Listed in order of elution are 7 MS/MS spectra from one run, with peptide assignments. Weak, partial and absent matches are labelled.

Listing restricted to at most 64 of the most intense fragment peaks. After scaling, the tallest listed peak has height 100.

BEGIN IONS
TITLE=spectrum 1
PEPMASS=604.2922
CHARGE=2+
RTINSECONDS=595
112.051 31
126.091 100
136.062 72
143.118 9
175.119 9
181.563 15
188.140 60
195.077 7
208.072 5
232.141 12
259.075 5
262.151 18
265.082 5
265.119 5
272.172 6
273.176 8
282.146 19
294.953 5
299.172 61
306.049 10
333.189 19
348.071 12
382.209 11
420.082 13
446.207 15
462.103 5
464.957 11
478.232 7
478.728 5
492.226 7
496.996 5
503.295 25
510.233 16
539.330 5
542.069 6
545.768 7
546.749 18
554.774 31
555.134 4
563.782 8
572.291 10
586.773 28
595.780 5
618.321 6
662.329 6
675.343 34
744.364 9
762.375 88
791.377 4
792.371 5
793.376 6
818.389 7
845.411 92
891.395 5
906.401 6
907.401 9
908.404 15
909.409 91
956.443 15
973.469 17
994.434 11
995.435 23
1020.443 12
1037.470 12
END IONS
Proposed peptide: K[Acetyl]QM[Oxidation]SGDK[Acetyl]TGR (prob. 0.90)
Mods: acetylation on K1, oxidation on M3 and acetylation on K7
Calculated mass: 1206.5663 Da
Peak identities:
immonium K(ac)-NH3	126.091
y8-CH4SO	845.411
y8	909.409
y7	762.375
b2	299.172
y6	675.343
y4	503.295
b2-NH3	282.146
y3	333.189
y9-CH4SO	973.469
y9-H2O^2	510.233
b3	446.207
y2	232.141
y9	1037.470
y9-NH3	1020.443
b3-CH4SO	382.209
p-CH4SO^2	572.291
a1	143.118
y1	175.119
y7-H2O	744.364
y5	618.321
p-NH3^2	595.780
y8-H2O	891.395

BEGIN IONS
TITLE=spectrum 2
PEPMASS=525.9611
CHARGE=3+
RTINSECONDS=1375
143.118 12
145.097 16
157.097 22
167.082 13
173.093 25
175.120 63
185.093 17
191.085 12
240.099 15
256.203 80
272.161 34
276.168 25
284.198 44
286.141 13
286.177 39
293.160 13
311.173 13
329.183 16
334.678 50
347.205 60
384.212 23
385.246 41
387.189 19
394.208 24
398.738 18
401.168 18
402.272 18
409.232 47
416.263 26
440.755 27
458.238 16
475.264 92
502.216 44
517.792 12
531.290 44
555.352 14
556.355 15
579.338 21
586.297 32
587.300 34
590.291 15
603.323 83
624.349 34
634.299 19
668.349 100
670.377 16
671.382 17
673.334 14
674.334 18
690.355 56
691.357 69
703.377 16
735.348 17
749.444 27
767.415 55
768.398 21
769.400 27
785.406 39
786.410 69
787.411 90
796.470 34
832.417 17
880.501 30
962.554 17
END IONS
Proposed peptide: K[Acetyl]SAPSTGGVK[Acetyl]K[Acetyl]PHR (prob. 0.40)
Peak identities:
y1	175.120
y3	409.232
y11^2	624.349
y5	749.444
y4	579.338
y8	962.554
y13^2	703.377
b3	329.183
b3-H2O	311.173
a1	143.118

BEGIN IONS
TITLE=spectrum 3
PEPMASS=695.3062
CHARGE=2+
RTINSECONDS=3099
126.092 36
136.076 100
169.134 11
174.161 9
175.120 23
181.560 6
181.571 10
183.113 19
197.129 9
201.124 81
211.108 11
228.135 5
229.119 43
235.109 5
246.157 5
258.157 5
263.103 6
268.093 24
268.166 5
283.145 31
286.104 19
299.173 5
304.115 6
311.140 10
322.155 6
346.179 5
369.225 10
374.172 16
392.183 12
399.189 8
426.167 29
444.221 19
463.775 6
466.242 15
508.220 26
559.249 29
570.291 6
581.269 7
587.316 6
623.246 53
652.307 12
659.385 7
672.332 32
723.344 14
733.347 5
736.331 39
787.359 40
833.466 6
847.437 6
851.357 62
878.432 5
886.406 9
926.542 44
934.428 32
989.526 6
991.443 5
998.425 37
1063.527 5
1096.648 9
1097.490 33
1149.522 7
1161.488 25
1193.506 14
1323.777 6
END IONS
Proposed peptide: EVYFDLN[Deamidated]GEM[Oxidation]R (prob. 0.99)
Mods: deamidation on N7 and oxidation on M10
Calculated mass: 1388.5918 Da
Peak identities:
immonium Y	136.076
a2	201.124
y7	851.357
y5	623.246
b2	229.119
y7-CH4SO	787.359
y6	736.331
y8	998.425
y9-CH4SO	1097.490
y6-CH4SO	672.332
y8-CH4SO	934.428
YF-CO internal	283.145
YFD internal	426.167
y5-CH4SO	559.249
y4	508.220
y9	1161.488
y1	175.120
y4-CH4SO	444.221
b3-H2O	374.172
b3	392.183
b2-H2O	211.108
YF internal	311.140
y2	322.155
FD internal	263.103
FD-CO internal	235.109
y2-CH4SO	258.157

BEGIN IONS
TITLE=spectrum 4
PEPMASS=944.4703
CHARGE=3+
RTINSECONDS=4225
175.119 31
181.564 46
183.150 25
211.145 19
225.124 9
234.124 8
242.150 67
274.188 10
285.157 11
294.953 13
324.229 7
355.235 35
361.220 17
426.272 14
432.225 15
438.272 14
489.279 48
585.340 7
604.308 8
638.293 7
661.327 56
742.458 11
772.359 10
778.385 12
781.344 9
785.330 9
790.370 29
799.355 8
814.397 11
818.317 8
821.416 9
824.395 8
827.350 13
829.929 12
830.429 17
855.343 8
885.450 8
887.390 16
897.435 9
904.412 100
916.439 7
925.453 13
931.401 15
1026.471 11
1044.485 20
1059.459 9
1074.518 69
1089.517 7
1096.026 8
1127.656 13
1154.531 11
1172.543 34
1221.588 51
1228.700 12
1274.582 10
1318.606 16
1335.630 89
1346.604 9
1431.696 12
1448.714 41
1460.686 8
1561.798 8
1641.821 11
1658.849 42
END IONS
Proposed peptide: IQLAGSEDTEQPLLNFK[Acetyl]NEGDQSVR picked at isotope +1 (prob. 0.99)
Mods: acetylation on K17
Calculated mass: 2829.3781 Da
Peak identities:
y8	904.412
y11	1335.630
y9	1074.518
b2	242.150
y6	661.327
y10	1221.588
y4	489.279
y14	1658.849
y12	1448.714
b3	355.235
b11	1172.543
y1	175.119
y7	790.370
PL-CO internal	183.150
b10	1044.485
PL internal	211.145
y14^2 13C	830.429
y3	361.220
y11-NH3	1318.606
y8-NH3	887.390
NFK[Acetyl] internal	432.225
b4	426.272
PLLN internal	438.272
y14^2	829.929
y12-NH3	1431.696
b8	814.397
b11-H2O	1154.531
b10-H2O	1026.471
y14-NH3	1641.821
K[Acetyl]N internal	285.157
y2	274.188
y7-H2O	772.359
y14-NH3^2	821.416
b2-NH3	225.124
b9-H2O	897.435
y15-NH3^2	885.450
y13	1561.798
y5	604.308
PLLNF internal	585.340
PLL internal	324.229

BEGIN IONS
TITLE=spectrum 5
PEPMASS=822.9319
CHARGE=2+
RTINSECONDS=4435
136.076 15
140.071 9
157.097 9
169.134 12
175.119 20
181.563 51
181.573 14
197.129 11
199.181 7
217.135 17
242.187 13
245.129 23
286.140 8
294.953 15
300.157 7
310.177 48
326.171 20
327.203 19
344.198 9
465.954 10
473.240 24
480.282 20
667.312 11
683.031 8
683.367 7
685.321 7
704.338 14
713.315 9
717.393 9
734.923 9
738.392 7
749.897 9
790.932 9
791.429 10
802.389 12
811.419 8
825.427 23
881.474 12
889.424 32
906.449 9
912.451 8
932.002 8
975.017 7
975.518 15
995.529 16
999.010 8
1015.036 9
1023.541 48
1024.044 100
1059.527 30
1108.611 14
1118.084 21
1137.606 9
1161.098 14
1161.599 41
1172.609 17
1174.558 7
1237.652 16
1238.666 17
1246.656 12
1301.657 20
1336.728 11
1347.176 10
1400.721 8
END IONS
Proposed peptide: FPVEIK[Acetyl]SFYM[Oxidation]K[Acetyl]R (prob. 0.90)
Mods: acetylation on K6, oxidation on M10 and acetylation on K11
Calculated mass: 1643.8382 Da
Peak identities:
y6	889.424
y7	1059.527
b4	473.240
y6-CH4SO	825.427
b2	245.129
y9	1301.657
PVE internal	326.171
y1	175.119
y9-CH4SO 13C	1238.666
a2	217.135
y8	1172.609
y7-CH4SO	995.529
y9-CH4SO	1237.652
immonium Y	136.076
y8-CH4SO	1108.611
y5	802.389
y10-CH4SO	1336.728
p-CH4SO^2 13C	791.429
p-CH4SO^2	790.932
b3	344.198
y10	1400.721
y5-CH4SO	738.392

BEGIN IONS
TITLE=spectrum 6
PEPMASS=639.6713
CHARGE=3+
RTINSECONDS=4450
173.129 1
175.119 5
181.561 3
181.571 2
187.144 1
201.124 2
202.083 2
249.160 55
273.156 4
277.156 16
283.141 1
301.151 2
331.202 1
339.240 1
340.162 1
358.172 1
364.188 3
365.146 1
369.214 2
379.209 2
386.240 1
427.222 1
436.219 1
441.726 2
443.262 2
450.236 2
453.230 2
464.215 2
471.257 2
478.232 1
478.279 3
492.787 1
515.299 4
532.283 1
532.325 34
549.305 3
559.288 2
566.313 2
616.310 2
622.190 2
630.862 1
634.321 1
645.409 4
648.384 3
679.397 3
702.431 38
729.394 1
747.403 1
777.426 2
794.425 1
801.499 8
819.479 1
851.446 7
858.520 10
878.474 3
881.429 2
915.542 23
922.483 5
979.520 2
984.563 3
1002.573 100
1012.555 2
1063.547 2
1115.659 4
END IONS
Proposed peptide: LQHIQTC[Carbamidomethyl]LAGDLLFMR picked at isotope +1 (prob. 0.90)
Mods: carbamidomethylation on C7
Calculated mass: 1914.9808 Da
Peak identities:
y7	851.446
y1	175.119
y8	922.483
y5	679.397
y4	566.313
y3	453.230
b7	881.429
b3	379.209
y6	794.425

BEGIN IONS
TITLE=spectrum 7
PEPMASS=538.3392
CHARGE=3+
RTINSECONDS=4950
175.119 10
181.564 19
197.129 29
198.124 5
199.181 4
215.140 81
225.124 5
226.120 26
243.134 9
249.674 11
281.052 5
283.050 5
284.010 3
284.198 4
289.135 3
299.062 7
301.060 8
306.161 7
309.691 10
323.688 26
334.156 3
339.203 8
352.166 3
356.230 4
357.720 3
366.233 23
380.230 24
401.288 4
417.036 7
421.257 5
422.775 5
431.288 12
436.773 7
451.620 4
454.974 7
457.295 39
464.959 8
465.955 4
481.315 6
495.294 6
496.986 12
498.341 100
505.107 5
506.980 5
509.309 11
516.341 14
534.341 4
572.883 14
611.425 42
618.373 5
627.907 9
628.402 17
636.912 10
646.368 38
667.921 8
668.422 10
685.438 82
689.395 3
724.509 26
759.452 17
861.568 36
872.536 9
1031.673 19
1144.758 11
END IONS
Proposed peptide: ELPQIK[Acetyl]HILPLLR picked at isotope +1 (prob. 0.99)
Mods: acetylation on K6
Calculated mass: 1610.9872 Da
Peak identities:
y4	498.341
y11^2	685.438
a2	215.140
y5	611.425
y11^3	457.295
PQIK[Acetyl]H internal	646.368
y7	861.568
PQ internal	226.120
y6	724.509
y8	1031.673
y10-NH3^2	628.402
PQIK[Acetyl]HI internal	759.452
y8^2	516.341
y9^2	572.883
y7^2	431.288
y4^2	249.674
y9	1144.758
PQIK[Acetyl] internal	509.309
y1	175.119
y10^2	636.912
b2	243.134
LPQ internal	339.203
y4-NH3	481.315
IK[Acetyl]H internal	421.257
b2-H2O	225.124
PQ-CO internal	198.124
y7-NH3^2	422.775
IK[Acetyl]HI internal	534.341
y3	401.288
IK[Acetyl] internal	284.198

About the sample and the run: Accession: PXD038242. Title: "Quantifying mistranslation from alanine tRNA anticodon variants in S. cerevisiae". Source species: Saccharomyces cerevisiae. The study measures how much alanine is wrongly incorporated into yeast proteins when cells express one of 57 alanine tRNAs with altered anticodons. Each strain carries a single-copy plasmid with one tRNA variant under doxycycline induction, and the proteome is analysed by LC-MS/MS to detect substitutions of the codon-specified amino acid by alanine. The sample: material: cells; medium: medium lacking leucine and uracil. The protease used was trypsin. Spectra from Orbitrap Eclipse, fragmentation method HCD.